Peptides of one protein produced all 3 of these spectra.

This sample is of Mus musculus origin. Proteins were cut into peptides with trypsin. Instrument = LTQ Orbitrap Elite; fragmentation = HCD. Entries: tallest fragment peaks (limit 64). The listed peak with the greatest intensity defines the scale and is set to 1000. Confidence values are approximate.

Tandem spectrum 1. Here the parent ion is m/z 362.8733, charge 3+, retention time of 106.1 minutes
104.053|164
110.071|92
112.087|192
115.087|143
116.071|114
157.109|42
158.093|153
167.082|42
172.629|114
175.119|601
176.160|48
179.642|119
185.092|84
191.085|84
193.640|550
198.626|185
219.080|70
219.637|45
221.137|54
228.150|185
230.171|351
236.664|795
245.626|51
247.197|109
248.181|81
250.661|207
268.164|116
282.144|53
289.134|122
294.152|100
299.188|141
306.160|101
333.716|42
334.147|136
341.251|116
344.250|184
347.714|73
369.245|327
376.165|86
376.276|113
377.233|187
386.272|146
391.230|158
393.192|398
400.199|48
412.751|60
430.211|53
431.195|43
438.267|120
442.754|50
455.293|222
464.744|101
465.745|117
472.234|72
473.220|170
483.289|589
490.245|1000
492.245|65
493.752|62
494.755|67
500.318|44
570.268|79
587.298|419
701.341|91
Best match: (tmt)-RNPPSMR
Match probability: 99%
Lower-ranked matches: none close
Peaks accounted for:
| m/z | ion |
|---|---|
| 104.053 | immonium M |
| 112.087 | immonium R-NH3 |
| 157.109 | y1-H2O |
| 158.093 | y1-NH3 |
| 167.082 | internal PS-H2O |
| 175.119 | y1 |
| 185.092 | internal PS |
| 191.085 | internal SM-CO |
| 193.640 | b1²⁺ |
| 219.080 | internal SM |
| 230.171 | cleaved tag |
| 245.626 | y4²⁺ |
| 250.661 | b2²⁺ |
| 282.144 | internal PPS |
| 289.134 | y2-NH3 |
| 294.152 | y5²⁺ |
| 299.188 | b3²⁺ |
| 306.160 | y2 |
| 347.714 | b4²⁺ |
| 376.165 | y3-NH3 |
| 386.272 | b1 |
| 391.230 | b5²⁺ |
| 393.192 | y3 |
| 472.234 | y4-H2O |
| 473.220 | y4-NH3 |
| 483.289 | b2-NH3 |
| 490.245 | y4 |
| 500.318 | b2 |
| 570.268 | y5-NH3 |
| 587.298 | y5 |
| 701.341 | y6 |

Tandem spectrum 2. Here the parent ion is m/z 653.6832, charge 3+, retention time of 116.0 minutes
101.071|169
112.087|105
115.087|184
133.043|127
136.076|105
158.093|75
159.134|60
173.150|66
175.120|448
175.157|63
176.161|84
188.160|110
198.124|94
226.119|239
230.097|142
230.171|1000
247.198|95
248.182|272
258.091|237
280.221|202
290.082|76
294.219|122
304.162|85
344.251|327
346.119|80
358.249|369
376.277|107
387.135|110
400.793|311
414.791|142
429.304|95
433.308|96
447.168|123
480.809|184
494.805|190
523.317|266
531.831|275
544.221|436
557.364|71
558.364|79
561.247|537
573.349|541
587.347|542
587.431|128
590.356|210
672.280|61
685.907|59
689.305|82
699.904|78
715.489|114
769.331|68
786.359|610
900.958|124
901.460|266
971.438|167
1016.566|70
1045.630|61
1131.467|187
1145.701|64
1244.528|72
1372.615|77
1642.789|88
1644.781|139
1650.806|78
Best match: (tmt)-K(tmt)QIC(cam)GQPQPC(cam)ER
Match probability: 99%
Lower-ranked matches: none close
Peaks accounted for:
| m/z | ion |
|---|---|
| 101.071 | immonium Q |
| 112.087 | immonium R-NH3 |
| 133.043 | immonium C(cam) |
| 158.093 | y1-NH3 |
| 175.120 | y1 |
| 198.124 | internal QP-CO |
| 226.119 | internal QP |
| 230.097 | internal PC(cam)-CO |
| 230.171 | cleaved tag |
| 258.091 | internal PC(cam) |
| 290.082 | internal C(cam)E |
| 294.219 | b1²⁺ |
| 304.162 | y2 |
| 346.119 | internal C(cam)GQ |
| 358.249 | b2²⁺ |
| 387.135 | internal PC(cam)E |
| 414.791 | b3²⁺ |
| 447.168 | y3-NH3 |
| 494.805 | b4²⁺ |
| 523.317 | b5²⁺ |
| 544.221 | y4-NH3 |
| 561.247 | y4 |
| 587.347 | b6²⁺ |
| 587.431 | b1 |
| 672.280 | y5-NH3 |
| 689.305 | y5 |
| 699.904 | b8²⁺ |
| 715.489 | b2 |
| 769.331 | y6-NH3 |
| 786.359 | y6 |
| 971.438 | y8 |
| 1045.630 | b5 |
| 1131.467 | y9 |
| 1372.615 | y11 |

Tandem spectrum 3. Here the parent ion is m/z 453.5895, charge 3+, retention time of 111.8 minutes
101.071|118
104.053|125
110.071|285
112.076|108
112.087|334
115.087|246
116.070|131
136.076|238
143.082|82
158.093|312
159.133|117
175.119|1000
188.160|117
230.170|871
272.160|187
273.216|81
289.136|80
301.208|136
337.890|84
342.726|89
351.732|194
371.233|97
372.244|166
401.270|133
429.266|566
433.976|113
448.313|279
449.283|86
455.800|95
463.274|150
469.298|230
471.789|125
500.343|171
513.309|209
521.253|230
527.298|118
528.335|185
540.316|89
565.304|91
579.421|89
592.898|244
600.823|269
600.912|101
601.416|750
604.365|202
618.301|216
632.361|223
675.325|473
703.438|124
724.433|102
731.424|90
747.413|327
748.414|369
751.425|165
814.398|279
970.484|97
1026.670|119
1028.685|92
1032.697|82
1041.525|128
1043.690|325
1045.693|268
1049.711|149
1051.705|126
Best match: (tmt)-AAGVRGPSQMR
Match probability: 99%
Lower-ranked matches: none close
Peaks accounted for:
| m/z | ion |
|---|---|
| 101.071 | immonium Q |
| 104.053 | immonium M |
| 112.087 | immonium R-NH3 |
| 158.093 | y1-NH3 |
| 175.119 | y1 |
| 230.170 | cleaved tag |
| 273.216 | a1 |
| 289.136 | y2-NH3 |
| 301.208 | b1 |
| 342.726 | b5²⁺ |
| 371.233 | b6²⁺ |
| 372.244 | b2 |
| 401.270 | a3 |
| 429.266 | b3 |
| 463.274 | b8²⁺ |
| 500.343 | a4 |
| 521.253 | y4 |
| 527.298 | b9²⁺ |
| 528.335 | b4 |
| 618.301 | y5 |
| 675.325 | y6 |
| 724.433 | b6-NH3 |
| 814.398 | y7-NH3 |
| 970.484 | y9-NH3 |
| 1041.525 | y10-NH3 |

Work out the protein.
Zinc finger CCCH-type antiviral protein 1 (Zc3hav1, Q3UPF5).

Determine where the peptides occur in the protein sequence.
KQICGQPQPCER (159-170), RNPPSMR (226-232), AAGVRGPSQMR (312-322).

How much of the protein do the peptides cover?
They cover 3% of the protein, 30 of its 946 residues.